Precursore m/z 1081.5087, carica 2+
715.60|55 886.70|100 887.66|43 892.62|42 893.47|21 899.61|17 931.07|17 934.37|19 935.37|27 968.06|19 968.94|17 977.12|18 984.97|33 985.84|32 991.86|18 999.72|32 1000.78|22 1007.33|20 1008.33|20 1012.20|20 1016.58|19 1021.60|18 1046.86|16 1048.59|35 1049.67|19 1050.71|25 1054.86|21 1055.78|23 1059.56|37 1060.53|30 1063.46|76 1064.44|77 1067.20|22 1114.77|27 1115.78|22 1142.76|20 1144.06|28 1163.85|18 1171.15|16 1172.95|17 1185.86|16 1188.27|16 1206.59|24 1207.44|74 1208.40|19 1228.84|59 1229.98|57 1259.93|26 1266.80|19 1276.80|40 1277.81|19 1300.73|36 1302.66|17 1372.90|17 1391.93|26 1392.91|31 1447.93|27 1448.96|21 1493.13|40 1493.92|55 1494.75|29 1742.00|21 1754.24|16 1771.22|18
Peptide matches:
#1 IYDYDTYNDLGNPLLNMK - 0.90
PTMs: none
Monoisotopic mass: 2161.0038 Da
Cleavages seen: 7 of 17
Measured neutral mass: 2161.003 Da
Fragment annotation:
715.60: y6+
886.70: y8+
887.66: y8+ M+1
999.72: y9+
1000.78: y9+ M+1
1048.59: b8+
1049.67: b8+ M+1
1114.77: y10+
1115.78: y10+ M+1
1228.84: y11+
1229.98: y11+ M+1
1276.80: b10+
1277.81: b10+ M+1
1391.93: y12+
1447.93: b12+
1448.96: b12+ M+1
1493.13: y13+

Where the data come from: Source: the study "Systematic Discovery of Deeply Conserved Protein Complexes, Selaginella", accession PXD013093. The sample was sourced from Selaginella moellendorffii. Proteolytic enzyme: trypsin. The peptides were measured on Orbitrap Fusion Lumos. Expect fragment mass errors of up to 0.5 m/z.